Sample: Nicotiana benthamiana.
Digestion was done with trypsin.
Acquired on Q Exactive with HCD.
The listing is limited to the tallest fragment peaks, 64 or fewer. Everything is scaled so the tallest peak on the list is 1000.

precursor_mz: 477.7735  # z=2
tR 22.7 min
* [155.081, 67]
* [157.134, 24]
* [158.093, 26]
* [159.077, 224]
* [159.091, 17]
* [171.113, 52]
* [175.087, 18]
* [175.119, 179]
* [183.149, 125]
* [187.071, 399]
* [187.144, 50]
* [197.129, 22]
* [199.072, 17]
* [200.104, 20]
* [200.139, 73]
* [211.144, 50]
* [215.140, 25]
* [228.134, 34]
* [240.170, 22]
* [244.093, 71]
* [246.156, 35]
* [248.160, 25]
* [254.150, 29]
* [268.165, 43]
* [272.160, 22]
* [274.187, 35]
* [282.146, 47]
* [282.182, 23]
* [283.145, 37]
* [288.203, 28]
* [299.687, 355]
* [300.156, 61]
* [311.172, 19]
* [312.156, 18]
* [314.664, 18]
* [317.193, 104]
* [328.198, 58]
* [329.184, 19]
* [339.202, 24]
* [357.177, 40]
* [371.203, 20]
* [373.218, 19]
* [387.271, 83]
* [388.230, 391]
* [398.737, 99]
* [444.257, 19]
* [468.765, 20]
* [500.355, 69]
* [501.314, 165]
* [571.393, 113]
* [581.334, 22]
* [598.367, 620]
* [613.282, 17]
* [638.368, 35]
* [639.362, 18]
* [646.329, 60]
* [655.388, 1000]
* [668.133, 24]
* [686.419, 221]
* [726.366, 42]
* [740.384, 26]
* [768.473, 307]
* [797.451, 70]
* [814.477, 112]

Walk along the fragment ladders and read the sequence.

The precursor has m/z 477.7735 and charge 2+, which gives a neutral mass of 953.532 Da.

Reading the y ions from the C-terminus, with water plus a proton (19.018) as the start:
y1 175.119: +156.101 = R
y2 246.156: +71.037 = A
y3 317.193: +71.037 = A
y4 388.230: +71.037 = A
y5 501.314: +113.084 = L/I
y6 598.367: +97.053 = P
y7 655.388: +57.021 = G
y8 768.473: +113.085 = L/I
MH+ minus the last y ion: 186.07 = a gap consistent with W, or A + D, or E + G

b series from the N-terminal end, starting value H+ (1.007):
b 187.071: +186.064 = a gap consistent with W, or A + D, or E + G
b 300.156: +113.085 = L/I
b 357.177: +57.021 = G

These steps get as far as [186.064]LGPLAAAR, leaving the gaps open. Mass does not tell L from I, so L stands for either.

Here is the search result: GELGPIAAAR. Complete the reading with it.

186.064: GE, 186.064 by calculation
Calculated mass 953.529 Da; observed 953.532 Da.

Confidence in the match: 0.99
Peaks accounted for: 155.08 int GP | 158.09 y1-NH3 | 159.08 a2 | 171.11 int LG | 175.12 y1 | 183.15 int PI-CO | 187.07 b2 | 211.14 int PI | 246.16 y2 | 268.17 int LGP | 272.16 a3 | 282.15 b3-H2O | 282.18 int PIA | 299.69 y6²⁺ | 300.16 b3 | 317.19 y3 | 328.20 y7²⁺ | 329.18 a4 | 339.20 int GPIA | 357.18 b4 | 371.20 y4-NH3 | 388.23 y4 | 468.77 prec-H2O²⁺ | 501.31 y5 | 598.37 y6 | 638.37 y7-NH3 | 655.39 y7 | 768.47 y8